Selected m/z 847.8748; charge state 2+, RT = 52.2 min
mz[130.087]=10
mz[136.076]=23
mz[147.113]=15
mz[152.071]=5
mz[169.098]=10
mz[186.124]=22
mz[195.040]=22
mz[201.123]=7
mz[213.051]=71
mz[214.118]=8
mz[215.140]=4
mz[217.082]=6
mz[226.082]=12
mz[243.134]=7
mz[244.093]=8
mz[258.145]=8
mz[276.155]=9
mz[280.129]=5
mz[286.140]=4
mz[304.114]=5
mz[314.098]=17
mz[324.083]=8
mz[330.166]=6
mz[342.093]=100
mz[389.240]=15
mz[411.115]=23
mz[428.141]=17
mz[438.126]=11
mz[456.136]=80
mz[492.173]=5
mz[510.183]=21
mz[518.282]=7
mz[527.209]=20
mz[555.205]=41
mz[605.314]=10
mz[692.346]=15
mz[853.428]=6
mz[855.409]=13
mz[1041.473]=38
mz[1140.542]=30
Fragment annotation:
147.113 y1
276.155 y2
389.240 y3
518.282 y4
605.314 y5
692.346 y6
855.409 y7
1041.473 y9
1140.542 y10
213.051 b2
342.093 b3
456.136 b4
555.205 b5
130.087 y1-NH3
258.145 y2-H2O
195.040 b2-H2O
324.083 b3-H2O
438.126 b4-H2O
314.098 a3
428.141 a4
527.209 a5
186.124 internal-NV-CO
214.118 internal-NV
215.140 internal-EL-CO
217.082 internal-SE
226.082 internal-EN-H2O
243.134 internal-EL
244.093 internal-EN
286.140 internal-VGE
304.114 internal-SSE
330.166 internal-SEL
136.076 imm Y
Candidates:
#1 DN[Ammonia-loss]ENVVGEYSSELEK: moderate
Neutral mass: 1693.735 Da

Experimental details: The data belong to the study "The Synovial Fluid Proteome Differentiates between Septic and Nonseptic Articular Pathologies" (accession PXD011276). Species sampled: Equus caballus. Recorded for this sample: material: synovial fluid; health: osteoarthritis; extract: ProteoMiner low-abundance protein enrichment, on-bead tryptic digest. Protease used: trypsin. The instrument was Q Exactive.